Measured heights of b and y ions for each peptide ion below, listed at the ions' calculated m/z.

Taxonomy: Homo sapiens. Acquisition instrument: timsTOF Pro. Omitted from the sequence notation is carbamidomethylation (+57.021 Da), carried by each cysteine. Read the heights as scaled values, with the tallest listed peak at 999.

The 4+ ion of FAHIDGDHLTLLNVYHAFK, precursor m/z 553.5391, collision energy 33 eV
294.181 699 y2+
356.172 757 b3+
365.218 528 y3+
502.277 614 y4+
503.741 735 b9++
554.265 685 b10++
584.283 185 b5+
603.338 378 y10++
665.341 649 y5+
667.349 371 b12++
724.370 564 b13++
756.331 999 b7+
878.452 714 y7+
893.390 442 b8+
991.536 271 y8+
1220.606 414 b11+

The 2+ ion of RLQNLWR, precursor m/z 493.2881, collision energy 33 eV
270.192 951 b2+
512.294 504 b4+
588.325 718 y4+
625.378 999 b5+
716.384 766 y5+
811.457 766 b6+
829.468 485 y6+

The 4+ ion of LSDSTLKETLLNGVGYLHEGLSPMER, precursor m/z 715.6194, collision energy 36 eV
532.255 289 y4+
584.793 357 y10++
619.287 301 y5+
658.359 624 b12++
694.835 999 y12++
744.369 177 y13++
772.880 362 y14++
789.392 47 y7+
829.901 370 y15++
874.452 271 b8+
918.435 250 y8+
975.499 233 b9+
1055.494 198 y9+
1058.031 495 y19++
1164.608 112 b22++
1168.578 220 y10+
1201.667 82 b11+
1331.641 198 y11+
1544.753 103 y14+

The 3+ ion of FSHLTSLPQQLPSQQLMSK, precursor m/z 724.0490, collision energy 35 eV
372.167 360 b3+
411.213 235 y7++
442.237 322 b8++
459.739 779 y8++
478.269 223 y4+
485.251 371 b4+
506.267 469 b9++
516.281 367 y9++
570.296 874 b10++
586.298 534 b5+
606.328 197 y5+
626.838 428 b11++
673.330 329 b6+
734.387 201 y6+
786.414 488 b7+
821.419 276 y7+
883.467 95 b8+
918.471 999 y8+
1011.526 254 b9+
1012.517 265 b18++
1031.555 238 y9+
1139.584 151 b10+
1159.614 197 y10+

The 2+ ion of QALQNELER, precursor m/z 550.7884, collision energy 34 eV
417.246 694 y3+
546.288 999 y4+
660.331 836 y5+
788.390 971 y6+
901.474 574 y7+
972.511 879 y8+

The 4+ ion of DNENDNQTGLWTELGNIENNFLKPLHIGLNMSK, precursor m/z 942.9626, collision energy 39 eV
555.310 639 y10++
588.190 646 b5+
592.312 338 y5+
702.233 203 b6+
830.291 383 b7+
927.998 436 y16++
931.339 278 b8+
984.540 68 y17++
1041.562 571 y18++
1070.073 781 y19++
1109.614 150 y10+
1126.615 999 y20++
1191.136 601 y21++
1241.660 360 y22++
1287.524 315 b11+
1334.699 654 y23++
1419.752 158 y25++

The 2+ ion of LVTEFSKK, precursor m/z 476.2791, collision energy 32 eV
362.240 190 y3+
509.308 768 y4+
638.351 545 y5+
739.398 999 y6+
838.467 545 y7+